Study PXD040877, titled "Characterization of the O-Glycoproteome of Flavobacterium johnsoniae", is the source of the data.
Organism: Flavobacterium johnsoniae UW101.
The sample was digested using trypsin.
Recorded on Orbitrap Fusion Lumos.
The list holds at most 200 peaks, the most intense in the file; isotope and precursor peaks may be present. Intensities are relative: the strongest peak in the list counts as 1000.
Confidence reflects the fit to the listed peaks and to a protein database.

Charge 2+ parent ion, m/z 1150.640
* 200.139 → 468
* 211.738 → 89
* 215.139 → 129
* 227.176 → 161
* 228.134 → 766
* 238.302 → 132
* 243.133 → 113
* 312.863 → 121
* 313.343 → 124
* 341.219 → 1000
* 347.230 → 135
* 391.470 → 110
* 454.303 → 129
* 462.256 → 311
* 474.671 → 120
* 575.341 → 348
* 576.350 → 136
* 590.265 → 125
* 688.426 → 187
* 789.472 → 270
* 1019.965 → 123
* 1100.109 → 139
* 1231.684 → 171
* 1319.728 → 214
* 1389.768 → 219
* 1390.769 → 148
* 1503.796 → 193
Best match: NILLETLNASSNQLTILDLSK (near certain)
Mods: none
Elemental formula: C100H174N26O35
Cleavages seen: 11 of 20
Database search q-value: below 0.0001
Observed mass: 2299.265 Da
Order not shown by the fragments: N1-I2, E5-L7, A9-S10, S11-L14, L19-K21
Identified fragments: 341.22 b3, 228.13 b2, 200.14 a2, 575.34 y5, 462.26 y4, 789.47 y7, 1389.77 y13, 1503.80 y14, 688.43 y6, 1231.68 y11, 227.18 internal IL, 1390.77 y13 M+1, 576.35 y5 M+1, 347.23 y3, 215.14 internal TL, 454.30 b4, 243.13 internal LE